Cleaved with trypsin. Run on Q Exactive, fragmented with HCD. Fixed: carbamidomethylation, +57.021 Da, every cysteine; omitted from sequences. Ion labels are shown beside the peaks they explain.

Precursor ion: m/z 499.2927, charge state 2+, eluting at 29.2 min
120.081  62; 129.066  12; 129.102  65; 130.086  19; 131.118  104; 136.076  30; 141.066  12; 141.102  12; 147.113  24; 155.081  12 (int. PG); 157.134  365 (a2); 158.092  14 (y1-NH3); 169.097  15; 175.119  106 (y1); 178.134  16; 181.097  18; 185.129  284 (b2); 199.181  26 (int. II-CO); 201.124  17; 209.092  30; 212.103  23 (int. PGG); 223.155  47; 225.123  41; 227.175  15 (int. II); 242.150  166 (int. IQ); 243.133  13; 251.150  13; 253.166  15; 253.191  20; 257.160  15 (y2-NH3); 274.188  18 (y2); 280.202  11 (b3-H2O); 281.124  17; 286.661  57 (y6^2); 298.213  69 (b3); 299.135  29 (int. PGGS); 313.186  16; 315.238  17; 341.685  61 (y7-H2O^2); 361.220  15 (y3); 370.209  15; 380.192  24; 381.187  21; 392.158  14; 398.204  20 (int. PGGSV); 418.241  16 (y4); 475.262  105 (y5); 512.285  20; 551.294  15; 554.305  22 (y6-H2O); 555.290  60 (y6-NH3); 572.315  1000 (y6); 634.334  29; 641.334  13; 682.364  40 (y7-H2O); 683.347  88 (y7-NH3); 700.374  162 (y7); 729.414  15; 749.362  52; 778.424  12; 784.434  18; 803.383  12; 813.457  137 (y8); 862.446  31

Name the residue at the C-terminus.
Arginine (R).

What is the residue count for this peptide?
Number of residues: 10.

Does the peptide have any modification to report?
No reportable modification.

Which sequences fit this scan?
AIIQPGGSVR (very strong)

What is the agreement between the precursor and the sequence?
The calculated m/z comes out at 499.2931, for an error of -0.8 ppm.